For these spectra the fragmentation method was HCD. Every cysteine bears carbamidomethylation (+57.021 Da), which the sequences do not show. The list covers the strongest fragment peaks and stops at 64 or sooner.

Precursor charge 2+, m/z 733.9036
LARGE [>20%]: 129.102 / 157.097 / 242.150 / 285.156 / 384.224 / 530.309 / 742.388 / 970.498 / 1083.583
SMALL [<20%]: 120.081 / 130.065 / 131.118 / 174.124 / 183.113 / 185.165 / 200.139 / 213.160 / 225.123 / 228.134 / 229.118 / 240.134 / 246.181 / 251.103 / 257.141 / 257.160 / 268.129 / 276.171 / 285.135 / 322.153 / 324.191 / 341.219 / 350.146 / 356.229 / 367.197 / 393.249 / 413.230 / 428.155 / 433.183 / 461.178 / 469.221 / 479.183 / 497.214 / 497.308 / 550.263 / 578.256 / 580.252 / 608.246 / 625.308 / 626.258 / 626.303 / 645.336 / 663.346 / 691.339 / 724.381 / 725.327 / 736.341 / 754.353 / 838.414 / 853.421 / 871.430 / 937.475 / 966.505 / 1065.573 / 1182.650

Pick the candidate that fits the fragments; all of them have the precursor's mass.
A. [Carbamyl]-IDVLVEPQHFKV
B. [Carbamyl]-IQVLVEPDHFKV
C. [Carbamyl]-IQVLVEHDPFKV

Option B, [Carbamyl]-IQVLVEPDHFKV.

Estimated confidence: very high, 99%
Peak assignments: 285.156 = b2+, 384.224 = b3+, 742.388 = y6+, 129.102 = a1+, 1083.583 = y9+, 157.097 = b1+, 970.498 = y8+, 530.309 = y4+, 497.214 = int(PDHF), 350.146 = int(PDH), 853.421 = y7-H2O+, 871.430 = y7+, 1182.650 = y10+, 341.219 = int(QVL), 625.308 = int(PDHFK), 268.129 = b2-NH3+, 228.134 = int(QV), 200.139 = int(QV-CO), 497.308 = b4+, 285.135 = int(HF), 367.197 = b3-NH3+, 213.160 = int(VL), 393.249 = y3+, 257.160 = a2+, 246.181 = y2+, 185.165 = int(VL-CO), 1065.573 = y9-H2O+, 276.171 = int(FK), 724.381 = y6-H2O+, 645.336 = y5+, 229.118 = int(VE), 413.230 = int(HFK), 257.141 = int(HF-CO), 356.229 = a3+, 120.081 = Imm-F